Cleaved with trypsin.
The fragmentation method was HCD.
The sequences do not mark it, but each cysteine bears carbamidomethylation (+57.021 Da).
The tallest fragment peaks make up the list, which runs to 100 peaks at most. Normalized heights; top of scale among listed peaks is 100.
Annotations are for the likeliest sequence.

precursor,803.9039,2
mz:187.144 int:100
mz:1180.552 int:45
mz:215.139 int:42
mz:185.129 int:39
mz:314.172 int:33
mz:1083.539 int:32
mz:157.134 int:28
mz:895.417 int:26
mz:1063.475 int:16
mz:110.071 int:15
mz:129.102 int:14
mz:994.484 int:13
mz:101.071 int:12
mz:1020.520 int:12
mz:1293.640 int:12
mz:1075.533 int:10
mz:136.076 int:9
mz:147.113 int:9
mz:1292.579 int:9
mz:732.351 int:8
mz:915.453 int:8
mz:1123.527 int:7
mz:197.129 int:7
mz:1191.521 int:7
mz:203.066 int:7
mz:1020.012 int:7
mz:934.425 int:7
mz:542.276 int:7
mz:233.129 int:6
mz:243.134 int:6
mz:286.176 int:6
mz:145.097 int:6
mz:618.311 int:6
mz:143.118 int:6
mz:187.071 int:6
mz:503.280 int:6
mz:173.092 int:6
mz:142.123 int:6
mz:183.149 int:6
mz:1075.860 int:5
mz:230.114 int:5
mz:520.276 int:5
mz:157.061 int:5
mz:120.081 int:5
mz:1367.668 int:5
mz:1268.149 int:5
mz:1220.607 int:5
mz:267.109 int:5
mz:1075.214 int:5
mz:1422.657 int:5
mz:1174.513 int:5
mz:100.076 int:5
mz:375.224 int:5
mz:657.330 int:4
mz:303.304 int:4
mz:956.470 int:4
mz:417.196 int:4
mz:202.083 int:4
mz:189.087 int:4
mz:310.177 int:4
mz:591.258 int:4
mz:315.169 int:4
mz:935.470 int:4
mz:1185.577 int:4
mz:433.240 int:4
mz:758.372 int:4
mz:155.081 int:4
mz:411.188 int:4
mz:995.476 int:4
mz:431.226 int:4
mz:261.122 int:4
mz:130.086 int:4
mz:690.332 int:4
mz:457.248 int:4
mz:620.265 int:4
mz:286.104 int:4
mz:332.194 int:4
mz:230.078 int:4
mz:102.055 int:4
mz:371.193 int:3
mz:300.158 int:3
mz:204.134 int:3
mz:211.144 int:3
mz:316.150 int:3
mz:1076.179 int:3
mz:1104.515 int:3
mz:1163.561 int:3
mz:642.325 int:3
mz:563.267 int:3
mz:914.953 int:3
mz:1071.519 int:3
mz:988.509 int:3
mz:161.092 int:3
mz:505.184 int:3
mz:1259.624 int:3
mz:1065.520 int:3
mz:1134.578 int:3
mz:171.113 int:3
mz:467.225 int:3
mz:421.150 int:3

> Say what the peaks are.
147.113: y1 +K, 375.224: y3 +VE, 503.280: y4 +Q, 618.311: y5 +D, 732.351: y6 +N, 895.417: y7 +Y, 994.484: y8 +V, 1123.527: y9 +E, 1180.552: y10 +G, 1293.640: y11 +I, 185.129: b2 +AL, 314.172: b3 +E, 1104.515: b10, 129.102: y1-H2O, 130.086: y1-NH3, 157.134: a2, 286.176: a3, 300.158: internal-EIG, 101.071: Q immonium, 102.055: E immonium, 136.076: Y immonium

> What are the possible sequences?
{"ALEIGEVYNDQVEK": 0.99}

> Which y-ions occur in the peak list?
y1, y3, y4, y5, y6, y7, y8, y9, y10 and y11.

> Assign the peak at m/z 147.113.
Ion: y1. m/z: 147.113. Corresponds to the last residue (K), charge 1+.

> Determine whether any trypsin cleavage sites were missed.
There are none.

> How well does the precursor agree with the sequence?
Error +2.9 ppm vs. calculated m/z 803.9016.